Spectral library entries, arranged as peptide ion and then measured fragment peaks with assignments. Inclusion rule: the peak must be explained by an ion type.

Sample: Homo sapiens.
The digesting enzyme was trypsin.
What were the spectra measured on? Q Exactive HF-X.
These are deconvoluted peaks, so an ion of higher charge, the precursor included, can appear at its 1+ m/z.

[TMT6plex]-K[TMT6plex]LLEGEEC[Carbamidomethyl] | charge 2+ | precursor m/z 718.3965
102.055	65	imm(E)
133.043	76	imm(C(cam))
179.049	368	y_1
230.170	501	tag ion
290.081	281	y_2-18
308.091	57	y_2
559.433	119	a_1
587.428	286	b_1
672.517	198	a_2
700.512	342	b_2
785.601	206	a_3
813.596	371	b_3
914.644	225	a_4
942.639	511	b_4
999.660	312	b_5
1100.708	598	a_6
1128.703	745	b_6
1229.751	244	a_7
1257.746	398	b_7
1435.786	999	precursor
Confidence: 99%